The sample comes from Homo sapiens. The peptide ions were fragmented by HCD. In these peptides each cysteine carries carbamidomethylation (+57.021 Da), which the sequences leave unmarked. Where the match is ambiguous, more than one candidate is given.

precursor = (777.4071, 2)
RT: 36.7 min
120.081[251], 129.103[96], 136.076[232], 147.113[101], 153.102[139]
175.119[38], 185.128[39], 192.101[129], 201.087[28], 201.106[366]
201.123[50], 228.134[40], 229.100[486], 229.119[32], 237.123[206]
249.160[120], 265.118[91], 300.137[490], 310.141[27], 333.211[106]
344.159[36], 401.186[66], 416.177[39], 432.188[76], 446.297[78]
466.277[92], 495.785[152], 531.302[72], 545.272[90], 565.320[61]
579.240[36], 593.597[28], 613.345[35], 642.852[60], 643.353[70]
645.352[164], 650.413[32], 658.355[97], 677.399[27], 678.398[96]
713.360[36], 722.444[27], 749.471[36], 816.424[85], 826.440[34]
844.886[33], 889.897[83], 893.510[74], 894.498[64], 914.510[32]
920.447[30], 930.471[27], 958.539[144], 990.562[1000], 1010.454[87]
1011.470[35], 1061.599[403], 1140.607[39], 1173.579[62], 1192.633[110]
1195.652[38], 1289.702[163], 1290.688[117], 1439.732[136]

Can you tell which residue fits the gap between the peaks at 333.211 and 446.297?
Gap of 113.086 observed, consistent with residue mass 113.084 for leucine or isoleucine (L/I).

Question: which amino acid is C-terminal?
K, that is, lysine.

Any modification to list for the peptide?
No, none.

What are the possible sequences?
YTPMAPGNYLISVK, 0.99

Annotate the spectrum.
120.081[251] ?, 129.103[96] y1-H2O, 136.076[232] imm(Y), 147.113[101] y1, 153.102[139] ?
175.119[38] ?, 185.128[39] ?, 192.101[129] ?, 201.087[28] ?, 201.106[366] int PM-CO
201.123[50] int IS, 228.134[40] ?, 229.100[486] int PM, 229.119[32] ?, 237.123[206] a2
249.160[120] ?, 265.118[91] b2, 300.137[490] int PMA, 310.141[27] ?, 333.211[106] y3
344.159[36] b3-H2O, 401.186[66] int TPMA, 416.177[39] ?, 432.188[76] int PGNY, 446.297[78] y4
466.277[92] ?, 495.785[152] y9++, 531.302[72] y10++, 545.272[90] int PGNYL, 565.320[61] ?
579.240[36] ?, 593.597[28] ?, 613.345[35] ?, 642.852[60] ?, 643.353[70] ?
645.352[164] y12++, 650.413[32] ?, 658.355[97] int PGNYLI, 677.399[27] ?, 678.398[96] ?
713.360[36] ?, 722.444[27] y6, 749.471[36] ?, 816.424[85] ?, 826.440[34] ?
844.886[33] ?, 889.897[83] ?, 893.510[74] y8, 894.498[64] ?, 914.510[32] ?
920.447[30] ?, 930.471[27] ?, 958.539[144] ?, 990.562[1000] y9, 1010.454[87] ?
1011.470[35] ?, 1061.599[403] y10, 1140.607[39] ?, 1173.579[62] ?, 1192.633[110] y11
1195.652[38] ?, 1289.702[163] y12, 1290.688[117] ?, 1439.732[136] ?

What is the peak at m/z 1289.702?
At m/z 1289.702: y12, corresponding to the last 12 residues (PMAPGNYLISVK), charge 1+.